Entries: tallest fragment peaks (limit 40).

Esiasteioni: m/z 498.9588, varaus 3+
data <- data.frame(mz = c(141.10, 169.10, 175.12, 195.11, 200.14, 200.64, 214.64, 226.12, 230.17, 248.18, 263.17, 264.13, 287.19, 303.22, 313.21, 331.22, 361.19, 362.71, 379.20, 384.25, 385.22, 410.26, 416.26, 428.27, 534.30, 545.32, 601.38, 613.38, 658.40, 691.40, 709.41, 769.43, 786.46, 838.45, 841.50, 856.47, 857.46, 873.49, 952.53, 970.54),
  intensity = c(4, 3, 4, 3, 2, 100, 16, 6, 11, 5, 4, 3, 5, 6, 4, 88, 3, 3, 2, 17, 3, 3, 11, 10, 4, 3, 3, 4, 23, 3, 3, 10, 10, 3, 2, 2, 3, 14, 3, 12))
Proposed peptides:
1. [TMT6plex]-TPSPPDRLLNR (prob. 0.80)
2. [TMT6plex]-TPPSPDRLLNR (prob. 0.05)
The order of two neighbouring residues is in doubt.
Interpreted peaks (best match): 175.12 is y1 +R; 786.46 is y6; 534.30 is y9²⁺ +SPP; 331.22 is b1 +[TMT6plex]-T; 428.27 is b2 +P; 709.41 is b5 +SPP; 385.22 is y3-NH3; 769.43 is y6-NH3; 410.26 is b2-H2O; 691.40 is b5-H2O; 303.22 is a1; 379.20 is internal-PSPP; 230.17 is cleaved tag

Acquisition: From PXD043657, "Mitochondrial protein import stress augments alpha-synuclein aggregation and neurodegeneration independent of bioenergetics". Species of origin: Mus musculus. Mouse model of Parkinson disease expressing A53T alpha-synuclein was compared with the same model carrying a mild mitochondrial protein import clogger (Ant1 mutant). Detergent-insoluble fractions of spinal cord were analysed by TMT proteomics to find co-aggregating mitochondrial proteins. Sample conditions: material: spinal cord, Triton X-100 insoluble fraction; extract: 0.5% Triton X-100 insoluble fraction. The peptides result from digestion with trypsin. Note that the instrument was Orbitrap Fusion Lumos.